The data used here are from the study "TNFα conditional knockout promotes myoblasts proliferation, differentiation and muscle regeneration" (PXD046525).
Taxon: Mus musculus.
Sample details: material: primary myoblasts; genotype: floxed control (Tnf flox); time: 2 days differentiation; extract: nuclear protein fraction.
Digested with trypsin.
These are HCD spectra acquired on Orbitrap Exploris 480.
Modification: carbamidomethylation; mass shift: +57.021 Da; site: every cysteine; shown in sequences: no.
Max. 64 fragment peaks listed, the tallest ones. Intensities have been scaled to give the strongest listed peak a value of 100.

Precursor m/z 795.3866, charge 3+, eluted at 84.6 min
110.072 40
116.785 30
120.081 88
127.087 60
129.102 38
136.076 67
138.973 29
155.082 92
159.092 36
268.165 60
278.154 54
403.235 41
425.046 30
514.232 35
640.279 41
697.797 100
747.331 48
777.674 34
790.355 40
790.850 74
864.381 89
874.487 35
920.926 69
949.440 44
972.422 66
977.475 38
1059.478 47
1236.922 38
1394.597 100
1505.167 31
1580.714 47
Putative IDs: {"GPLYLLFSVN[+0.9840]GSGHFCGVAEMK": "strong"}
Modifications: deamidation on N10; Monoisotopic mass: 2383.1341 Da; Matched intensity: 64%; Bond coverage: 10 of 21; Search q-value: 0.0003; Protein's organism: Mus musculus; Residues the ladder does not order: G1-P2, G11-E20, M21-K22
Peak identities: 110.072 = immonium H, 120.081 = immonium F, 127.087 = a2, 129.102 = y1-H2O, 136.076 = immonium Y, 155.082 = b2, 268.165 = b3, 278.154 = y2, 640.279 = y12 2+, 697.797 = y13 2+, 747.331 = y14 2+, 790.850 = y15 2+, 864.381 = y16 2+, 920.926 = y17 2+, 977.475 = y18 2+, 1394.597 = y13